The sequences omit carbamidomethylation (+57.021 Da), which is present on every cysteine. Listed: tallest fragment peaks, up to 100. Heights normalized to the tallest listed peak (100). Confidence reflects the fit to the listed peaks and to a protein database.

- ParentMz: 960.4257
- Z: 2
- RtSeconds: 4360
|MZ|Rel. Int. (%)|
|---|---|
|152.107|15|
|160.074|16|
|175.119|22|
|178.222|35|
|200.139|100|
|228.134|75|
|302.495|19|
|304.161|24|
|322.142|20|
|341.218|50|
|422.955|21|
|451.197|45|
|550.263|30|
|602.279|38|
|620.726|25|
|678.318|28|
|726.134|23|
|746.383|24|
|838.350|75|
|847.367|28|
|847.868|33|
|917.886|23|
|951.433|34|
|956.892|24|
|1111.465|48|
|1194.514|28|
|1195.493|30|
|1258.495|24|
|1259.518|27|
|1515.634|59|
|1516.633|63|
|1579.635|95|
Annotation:
175.12: y1
304.16: y2
678.32: y6
838.35: y7
951.43: y8
1111.47: y9
1258.50: y10
1579.64: y13
228.13: b2
341.22: b3
1515.63: y13-CH4SO
200.14: a2
322.14: GTY internal
1516.63: y13-CH4SO isotope
Call: NLIGTYM[Oxidation]CICGPGYQ[Deamidated]R
Certainty: 98%
Could also be: none close
PTMs: oxidation on M7 and deamidation on Q15
Elemental formula: C81H126N22O26S3
Matched intensity: 60%
Backbone bonds with an ion: 9 of 15
Source protein: Fibrillin-1 (FBN1, P35555)
Observed mass: 1918.837 Da

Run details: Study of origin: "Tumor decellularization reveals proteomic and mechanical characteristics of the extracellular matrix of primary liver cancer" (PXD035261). The sample derives from Homo sapiens. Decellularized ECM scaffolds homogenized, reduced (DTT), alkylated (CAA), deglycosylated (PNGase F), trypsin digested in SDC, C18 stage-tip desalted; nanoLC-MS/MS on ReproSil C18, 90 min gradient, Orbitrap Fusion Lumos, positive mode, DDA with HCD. The sample was digested using trypsin. How were the spectra acquired? On Orbitrap Fusion Lumos, using HCD.